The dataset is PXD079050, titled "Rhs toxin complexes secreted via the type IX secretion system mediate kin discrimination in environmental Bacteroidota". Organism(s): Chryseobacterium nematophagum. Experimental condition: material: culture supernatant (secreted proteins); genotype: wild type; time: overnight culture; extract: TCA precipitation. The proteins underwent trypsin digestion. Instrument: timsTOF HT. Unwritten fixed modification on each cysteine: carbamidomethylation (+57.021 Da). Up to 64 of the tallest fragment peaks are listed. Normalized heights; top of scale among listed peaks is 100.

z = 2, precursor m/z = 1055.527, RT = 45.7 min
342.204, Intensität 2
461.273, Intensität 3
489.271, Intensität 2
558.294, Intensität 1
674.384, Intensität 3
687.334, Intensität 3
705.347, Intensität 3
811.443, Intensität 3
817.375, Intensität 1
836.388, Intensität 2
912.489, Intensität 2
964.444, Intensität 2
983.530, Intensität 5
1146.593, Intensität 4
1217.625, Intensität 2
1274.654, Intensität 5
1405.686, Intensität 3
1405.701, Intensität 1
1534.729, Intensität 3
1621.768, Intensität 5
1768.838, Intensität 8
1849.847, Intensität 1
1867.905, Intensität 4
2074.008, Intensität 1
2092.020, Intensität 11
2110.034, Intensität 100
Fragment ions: 461.273 y4, 674.384 y6, 811.443 y7, 912.489 y8, 983.530 y9, 1146.593 y10, 1217.625 y11, 1274.654 y12, 1405.686 y13, 1534.729 y14, 1621.768 y15, 1768.838 y16, 1867.905 y17, 342.204 b3, 489.271 b4, 705.347 b6, 836.388 b7, 964.444 b9, 558.294 b5-H2O, 687.334 b6-H2O, 2110.034 precursor
First choice: Q[Deamidated]LVFSEMGAYATHNVSNIK - almost certain
Theoretical neutral mass: 2109.0201 Da
Matched intensity: 92%
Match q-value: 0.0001
Taxon: Chryseobacterium nematophagum
Neutral mass: 2109.039 Da
Residues whose order the peaks leave open: Q1-L2, N14-V15, S16-K19